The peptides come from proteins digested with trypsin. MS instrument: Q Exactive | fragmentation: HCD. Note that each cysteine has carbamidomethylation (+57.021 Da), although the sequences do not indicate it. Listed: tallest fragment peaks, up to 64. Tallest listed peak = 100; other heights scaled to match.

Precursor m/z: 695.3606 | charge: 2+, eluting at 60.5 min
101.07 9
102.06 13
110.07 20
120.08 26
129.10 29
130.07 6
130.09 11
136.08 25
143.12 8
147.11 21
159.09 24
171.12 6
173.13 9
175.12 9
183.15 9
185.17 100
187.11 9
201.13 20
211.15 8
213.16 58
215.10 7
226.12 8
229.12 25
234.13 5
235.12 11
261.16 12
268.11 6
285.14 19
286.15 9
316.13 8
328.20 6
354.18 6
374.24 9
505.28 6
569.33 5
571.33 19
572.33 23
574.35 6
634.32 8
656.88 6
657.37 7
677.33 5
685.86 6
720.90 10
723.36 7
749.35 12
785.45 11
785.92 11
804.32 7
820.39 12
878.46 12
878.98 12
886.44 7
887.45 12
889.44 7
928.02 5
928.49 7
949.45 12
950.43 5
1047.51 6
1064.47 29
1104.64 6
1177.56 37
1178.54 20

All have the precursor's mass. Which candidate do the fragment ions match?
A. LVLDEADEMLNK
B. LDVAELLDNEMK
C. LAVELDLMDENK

A fits best.

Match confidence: 0.99
Ions assigned: 261.16 y(2)+, 374.24 y(3)+, 505.28 y(4)+, 634.32 y(5)+, 749.35 y(6)+, 820.39 y(7)+, 949.45 y(8)+, 1064.47 y(9)+, 1177.56 y(10)+, 213.16 b(2)+, 129.10 y(1)-H2O+, 130.09 y(1)-NH3+, 185.17 a(2)+, 102.06 imm. E